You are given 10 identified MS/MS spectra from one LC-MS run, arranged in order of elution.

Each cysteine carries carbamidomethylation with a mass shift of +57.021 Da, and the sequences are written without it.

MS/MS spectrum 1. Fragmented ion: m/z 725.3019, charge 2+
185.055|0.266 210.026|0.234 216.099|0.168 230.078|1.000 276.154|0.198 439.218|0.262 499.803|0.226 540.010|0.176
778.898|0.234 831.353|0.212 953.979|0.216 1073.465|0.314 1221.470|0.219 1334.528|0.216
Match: DNFNQNYDYEK
Estimated probability: 99%
Calculated monoisotopic mass: 1448.5844 Da; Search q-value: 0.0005
What each peak is: 230.078: b2; 276.154: y2; 439.218: y3; 831.353: y6; 1073.465: y8

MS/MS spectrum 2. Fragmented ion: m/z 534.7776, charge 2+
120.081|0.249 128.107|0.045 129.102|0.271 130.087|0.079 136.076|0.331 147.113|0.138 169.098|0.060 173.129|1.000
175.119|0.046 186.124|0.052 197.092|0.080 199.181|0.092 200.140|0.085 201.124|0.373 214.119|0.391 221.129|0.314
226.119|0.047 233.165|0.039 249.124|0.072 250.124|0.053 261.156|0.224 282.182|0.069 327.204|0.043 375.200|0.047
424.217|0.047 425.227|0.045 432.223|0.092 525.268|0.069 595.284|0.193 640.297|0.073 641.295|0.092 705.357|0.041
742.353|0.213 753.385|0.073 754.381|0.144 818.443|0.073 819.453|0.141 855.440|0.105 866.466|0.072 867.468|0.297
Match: VNIFYGNNK
Estimated probability: 99%
Calculated monoisotopic mass: 1067.5400 Da; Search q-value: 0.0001
What each peak is: 120.081: imm(F); 129.102: y1-18; 130.087: y1-17; 136.076: imm(Y); 147.113: y1; 186.124: a2; 197.092: b2-17; 214.119: b2; 261.156: y2; 327.204: b3; 375.200: y3; 432.223: y4; 595.284: y5; 742.353: y6; 855.440: y7
Apparently also in the isolation window: TVLLDTYNK, charge 2, m/z 533.80; its peaks: 201.124: b2; 424.217: y3; 525.268: y4; 640.297: y5; 753.385: y6; 866.466: y7

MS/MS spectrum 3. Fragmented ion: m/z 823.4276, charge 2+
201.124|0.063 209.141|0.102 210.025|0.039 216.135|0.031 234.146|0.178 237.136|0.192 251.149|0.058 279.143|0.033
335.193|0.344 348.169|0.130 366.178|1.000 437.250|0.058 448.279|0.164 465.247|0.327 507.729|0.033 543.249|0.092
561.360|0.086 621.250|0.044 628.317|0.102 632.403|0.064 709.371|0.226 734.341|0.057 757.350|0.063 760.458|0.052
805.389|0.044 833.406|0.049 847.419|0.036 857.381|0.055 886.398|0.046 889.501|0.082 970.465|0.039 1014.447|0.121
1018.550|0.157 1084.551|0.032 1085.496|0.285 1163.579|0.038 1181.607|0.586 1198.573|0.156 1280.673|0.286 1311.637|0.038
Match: DLHVYEEQALITSK
Estimated probability: 99%
Calculated monoisotopic mass: 1644.8359 Da; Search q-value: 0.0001
What each peak is: 201.124: a2; 209.141: int. HV-28; 216.135: y2-18; 234.146: y2; 237.136: int. HV; 251.149: int. LH; 335.193: y3; 348.169: b3-18; 366.178: b3; 437.250: a4; 448.279: y4; 465.247: b4; 507.729: b8^2; 543.249: b9^2; 561.360: y5; 628.317: b5; 632.403: y6; 709.371: y12^2; 757.350: b6; 760.458: y7; 886.398: b7; 889.501: y8; 1014.447: b8; 1018.550: y9; 1085.496: b9; 1163.579: y10-18; 1181.607: y10; 1198.573: b10; 1280.673: y11

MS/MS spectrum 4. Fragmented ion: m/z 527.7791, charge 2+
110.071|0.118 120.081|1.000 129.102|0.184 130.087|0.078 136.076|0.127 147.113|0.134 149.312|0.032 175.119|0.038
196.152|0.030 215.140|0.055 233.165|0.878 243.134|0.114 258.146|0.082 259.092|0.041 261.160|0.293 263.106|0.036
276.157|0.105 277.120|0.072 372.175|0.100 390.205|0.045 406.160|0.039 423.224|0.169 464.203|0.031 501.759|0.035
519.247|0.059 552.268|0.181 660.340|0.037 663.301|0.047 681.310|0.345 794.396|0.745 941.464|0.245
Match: LFIEEFEK
Estimated probability: 99%
Calculated monoisotopic mass: 1053.5383 Da; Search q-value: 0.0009
What each peak is: 120.081: imm(F); 129.102: y1-18; 130.087: y1-17; 147.113: y1; 215.140: int. IE-28; 233.165: a2; 243.134: int. IE; 258.146: y2-18; 259.092: int. EE; 261.160: b2; 276.157: y2; 277.120: int. EF; 372.175: int. IEE; 390.205: int. FIE; 406.160: int. EEF; 423.224: y3; 519.247: int. FIEE; 552.268: y4; 663.301: y5-18; 681.310: y5; 794.396: y6; 941.464: y7

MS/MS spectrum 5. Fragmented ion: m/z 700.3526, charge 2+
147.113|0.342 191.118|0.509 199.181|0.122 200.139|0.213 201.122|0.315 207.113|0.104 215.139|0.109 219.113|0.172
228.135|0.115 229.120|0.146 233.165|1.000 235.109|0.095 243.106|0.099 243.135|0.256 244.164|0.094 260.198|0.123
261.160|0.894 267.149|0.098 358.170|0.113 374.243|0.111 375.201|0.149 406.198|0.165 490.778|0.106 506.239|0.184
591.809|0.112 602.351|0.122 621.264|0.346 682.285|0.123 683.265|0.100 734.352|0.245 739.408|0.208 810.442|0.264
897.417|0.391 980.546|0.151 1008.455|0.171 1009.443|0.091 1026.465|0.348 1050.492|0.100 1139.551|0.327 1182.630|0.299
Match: LFIEYIDMNNK
Estimated probability: 99%
Calculated monoisotopic mass: 1398.6853 Da; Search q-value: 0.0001
What each peak is: 147.113: y1; 201.122: int. ID-28; 215.139: int. IE-28; 229.120: int. ID; 233.165: a2; 243.135: int. IE; 261.160: b2; 358.170: y3-17; 374.243: b3; 375.201: y3; 406.198: int. IEY; 506.239: y4; 621.264: y5; 734.352: y6; 897.417: y7; 1008.455: y8-18; 1009.443: y8-17; 1026.465: y8; 1139.551: b9

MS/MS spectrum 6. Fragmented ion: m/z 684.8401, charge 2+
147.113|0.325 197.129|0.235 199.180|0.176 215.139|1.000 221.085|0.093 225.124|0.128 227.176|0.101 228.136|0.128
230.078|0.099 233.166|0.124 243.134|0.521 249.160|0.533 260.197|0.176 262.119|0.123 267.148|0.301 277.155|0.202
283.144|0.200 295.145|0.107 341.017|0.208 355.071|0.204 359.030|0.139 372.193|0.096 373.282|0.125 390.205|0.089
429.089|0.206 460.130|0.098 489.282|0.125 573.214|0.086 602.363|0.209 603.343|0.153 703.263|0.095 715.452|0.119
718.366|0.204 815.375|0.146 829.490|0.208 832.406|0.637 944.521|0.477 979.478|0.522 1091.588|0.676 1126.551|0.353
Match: ELFFNDDDLIK
Estimated probability: 99%
Calculated monoisotopic mass: 1367.6609 Da; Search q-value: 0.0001
What each peak is: 147.113: y1; 199.180: int. LI-28; 215.139: a2; 225.124: b2-18; 227.176: int. LI; 230.078: int. ND; 243.134: b2; 260.197: y2; 262.119: int. FN; 267.148: int. FF-28; 295.145: int. FF; 372.193: b3-18; 373.282: y3; 390.205: b3; 460.130: int. NDDD; 603.343: y5; 718.366: y6; 815.375: y7-17; 832.406: y7; 979.478: y8; 1126.551: y9

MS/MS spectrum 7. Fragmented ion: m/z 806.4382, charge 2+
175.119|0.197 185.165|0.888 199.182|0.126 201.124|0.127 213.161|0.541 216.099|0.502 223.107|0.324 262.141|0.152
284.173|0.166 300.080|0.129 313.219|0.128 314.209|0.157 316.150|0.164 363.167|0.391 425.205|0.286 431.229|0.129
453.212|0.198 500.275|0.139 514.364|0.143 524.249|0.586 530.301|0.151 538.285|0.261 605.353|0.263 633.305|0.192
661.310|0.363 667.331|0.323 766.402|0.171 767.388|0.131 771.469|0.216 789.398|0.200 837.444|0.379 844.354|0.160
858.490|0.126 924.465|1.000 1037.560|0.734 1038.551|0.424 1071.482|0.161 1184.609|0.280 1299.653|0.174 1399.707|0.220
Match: LVTNFISAVELYDK
Estimated probability: 99%
Calculated monoisotopic mass: 1610.8556 Da; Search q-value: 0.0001
What each peak is: 185.165: a2; 201.124: int. VT; 213.161: b2; 216.099: int. TN; 262.141: y2; 314.209: b3; 363.167: int. TNF; 425.205: y3; 538.285: y4; 667.331: y5; 766.402: y6; 837.444: y7; 924.465: y8; 1037.560: y9; 1184.609: y10; 1399.707: y12

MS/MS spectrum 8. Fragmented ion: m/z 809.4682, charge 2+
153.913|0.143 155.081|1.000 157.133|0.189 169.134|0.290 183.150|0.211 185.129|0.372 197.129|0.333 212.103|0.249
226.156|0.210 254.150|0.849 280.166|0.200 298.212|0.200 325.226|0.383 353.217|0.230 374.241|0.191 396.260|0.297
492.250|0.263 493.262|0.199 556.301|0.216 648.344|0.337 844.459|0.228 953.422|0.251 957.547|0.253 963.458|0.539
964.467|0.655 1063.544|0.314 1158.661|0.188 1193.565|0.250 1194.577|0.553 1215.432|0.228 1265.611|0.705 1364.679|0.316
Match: LALYSLLNDQINLK
Estimated probability: 90%
Calculated monoisotopic mass: 1616.9138 Da; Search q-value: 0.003
What each peak is: 157.133: a2; 185.129: b2; 298.212: b3; 374.241: y3; 844.459: y7; 957.547: y8
Apparently also in the isolation window: GPVVAMVWEGVDMVK, charge 2, m/z 808.92; its peaks: 155.081: b2; 254.150: b3; 353.217: b4; 492.250: y4; 648.344: y6; 963.458: y8

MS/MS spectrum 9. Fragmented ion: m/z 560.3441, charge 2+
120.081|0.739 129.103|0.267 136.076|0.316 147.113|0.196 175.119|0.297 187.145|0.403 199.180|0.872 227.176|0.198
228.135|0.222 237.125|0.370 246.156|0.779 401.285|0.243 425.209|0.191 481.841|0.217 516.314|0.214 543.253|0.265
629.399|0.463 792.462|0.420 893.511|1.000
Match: LLTYLDLLR
Estimated probability: 99%
Calculated monoisotopic mass: 1118.6699 Da; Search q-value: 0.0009
What each peak is: 136.076: imm(Y); 175.119: y1; 199.180: a2; 227.176: b2; 401.285: y3; 516.314: y4; 629.399: y5; 792.462: y6; 893.511: y7

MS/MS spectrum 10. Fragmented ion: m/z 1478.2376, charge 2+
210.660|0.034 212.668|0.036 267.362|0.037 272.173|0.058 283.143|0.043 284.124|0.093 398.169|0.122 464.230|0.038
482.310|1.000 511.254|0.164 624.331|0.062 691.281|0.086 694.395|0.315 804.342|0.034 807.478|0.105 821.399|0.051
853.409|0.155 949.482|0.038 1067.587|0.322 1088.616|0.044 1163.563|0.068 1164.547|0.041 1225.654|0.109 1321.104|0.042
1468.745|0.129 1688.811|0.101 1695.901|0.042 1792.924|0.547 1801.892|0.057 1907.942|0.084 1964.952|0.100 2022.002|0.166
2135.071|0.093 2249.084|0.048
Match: YFPDANLINDPNLNEGTPYLPDPLPR
Estimated probability: 90%
Calculated monoisotopic mass: 2954.4450 Da; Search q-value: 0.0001
What each peak is: 272.173: y2; 283.143: a2; 284.124: int. PDA; 398.169: int. PDAN; 482.310: y4; 511.254: int. PDANL; 691.281: b6-17; 694.395: y6; 804.342: b7-17; 807.478: y7; 821.399: b7; 1067.587: y9; 1225.654: y11; 1468.745: y13; 1695.901: y15; 1792.924: y16; 1907.942: y17; 2022.002: y18; 2135.071: y19

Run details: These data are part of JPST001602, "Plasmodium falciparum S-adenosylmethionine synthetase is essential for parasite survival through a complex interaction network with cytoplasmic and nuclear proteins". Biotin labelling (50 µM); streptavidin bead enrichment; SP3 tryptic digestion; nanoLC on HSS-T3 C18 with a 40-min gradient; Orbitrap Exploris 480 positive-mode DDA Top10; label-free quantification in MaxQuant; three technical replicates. Conditions of this sample: organism: Plasmodium falciparum; strain: NF54; extract: streptavidin pull-down of biotinylated proteins; method: nanoLC-MS/MS Orbitrap Exploris 480 DDA positive mode. Enzymatic digestion was performed using trypsin. The spectra were recorded with HCD fragmentation.